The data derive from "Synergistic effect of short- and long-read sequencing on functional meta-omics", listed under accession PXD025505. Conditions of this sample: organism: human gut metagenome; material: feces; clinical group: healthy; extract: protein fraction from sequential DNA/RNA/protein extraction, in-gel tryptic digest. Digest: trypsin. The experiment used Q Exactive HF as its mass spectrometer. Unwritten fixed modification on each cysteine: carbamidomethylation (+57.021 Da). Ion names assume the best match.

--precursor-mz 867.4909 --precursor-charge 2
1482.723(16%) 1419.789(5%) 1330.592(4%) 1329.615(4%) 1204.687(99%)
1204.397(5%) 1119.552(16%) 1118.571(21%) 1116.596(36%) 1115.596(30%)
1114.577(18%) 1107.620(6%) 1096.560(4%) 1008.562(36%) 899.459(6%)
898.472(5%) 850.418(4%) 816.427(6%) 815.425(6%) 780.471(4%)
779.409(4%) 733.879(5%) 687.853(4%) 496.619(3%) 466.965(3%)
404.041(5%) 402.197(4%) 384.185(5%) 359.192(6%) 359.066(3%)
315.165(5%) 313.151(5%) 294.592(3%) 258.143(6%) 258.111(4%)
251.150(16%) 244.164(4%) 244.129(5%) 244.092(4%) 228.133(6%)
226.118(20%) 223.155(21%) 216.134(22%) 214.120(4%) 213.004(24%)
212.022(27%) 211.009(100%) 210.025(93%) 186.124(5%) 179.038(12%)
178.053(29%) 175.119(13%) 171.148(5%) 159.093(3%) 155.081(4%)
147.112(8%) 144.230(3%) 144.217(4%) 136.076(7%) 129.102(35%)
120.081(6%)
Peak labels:
1204.687 y11
1008.562 y9
216.134 a3
226.118 b3-H2O
175.119 y1
1107.620 y10
315.165 b4
244.129 b3
384.185 b5-H2O
780.471 y7
402.197 b5
155.081 b2-H2O
Proposed peptides:
1. ATAASKPVPMPLPAQVR (99%)
PTMs: none; Chemical formula: C77H132N22O21S; Precursor error: +0.8 ppm; Backbone bonds with an ion: 8 of 16; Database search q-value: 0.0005; Observed mass: 1732.967 Da; Order not shown by the fragments: A1-A3, P9-M10, P11-V16